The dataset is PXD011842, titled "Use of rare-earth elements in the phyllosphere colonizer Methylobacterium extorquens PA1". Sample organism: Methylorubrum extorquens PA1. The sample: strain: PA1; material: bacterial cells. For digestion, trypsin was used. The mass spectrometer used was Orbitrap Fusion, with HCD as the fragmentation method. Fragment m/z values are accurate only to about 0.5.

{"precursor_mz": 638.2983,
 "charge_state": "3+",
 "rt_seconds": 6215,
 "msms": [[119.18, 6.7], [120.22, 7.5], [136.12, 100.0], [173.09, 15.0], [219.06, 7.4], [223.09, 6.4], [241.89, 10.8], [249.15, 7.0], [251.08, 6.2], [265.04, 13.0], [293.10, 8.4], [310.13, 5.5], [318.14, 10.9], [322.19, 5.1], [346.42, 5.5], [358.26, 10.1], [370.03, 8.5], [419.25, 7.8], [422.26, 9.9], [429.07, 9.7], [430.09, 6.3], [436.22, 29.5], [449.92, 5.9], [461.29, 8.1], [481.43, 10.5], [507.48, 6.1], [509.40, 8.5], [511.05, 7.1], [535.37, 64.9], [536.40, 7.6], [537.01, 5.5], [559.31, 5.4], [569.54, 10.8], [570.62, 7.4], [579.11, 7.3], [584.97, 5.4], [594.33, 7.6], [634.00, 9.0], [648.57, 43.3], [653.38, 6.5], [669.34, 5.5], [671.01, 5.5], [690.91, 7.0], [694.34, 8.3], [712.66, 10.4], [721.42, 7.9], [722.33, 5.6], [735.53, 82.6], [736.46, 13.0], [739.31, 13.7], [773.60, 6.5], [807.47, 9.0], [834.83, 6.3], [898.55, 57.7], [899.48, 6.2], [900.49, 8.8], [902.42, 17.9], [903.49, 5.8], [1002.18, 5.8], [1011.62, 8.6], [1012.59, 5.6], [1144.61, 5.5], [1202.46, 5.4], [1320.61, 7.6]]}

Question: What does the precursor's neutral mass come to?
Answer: Neutral mass = 3 × (m/z − 1.00728) = 1911.873 Da.

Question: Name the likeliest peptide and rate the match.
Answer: YEEDMAYLYSLVNFR
Est. probability: 99%

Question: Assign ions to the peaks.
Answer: 120.22: F immonium; 136.12: Y immonium; 293.10: b2; 322.19: y2; 419.25: y3-NH3; 422.26: b3; 436.22: y3; 449.92: y7^2; 535.37: y4; 536.40: y4 isotope; 648.57: y5; 735.53: y6; 736.46: y6 isotope; 739.31: b6; 898.55: y7; 899.48: y7 isotope; 902.42: b7; 903.49: b7 isotope; 1011.62: y8; 1012.59: y8 isotope

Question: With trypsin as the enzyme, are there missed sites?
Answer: None.

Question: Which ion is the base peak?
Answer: Assignment for m/z 136.12: Y immonium, i.e. the immonium ion of tyrosine.

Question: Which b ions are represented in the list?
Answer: b2, b3, b6 and b7.

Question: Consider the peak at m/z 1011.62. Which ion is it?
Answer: That's y8 at m/z 1011.62, in other words the last 8 residues (LYSLVNFR), charge 1+.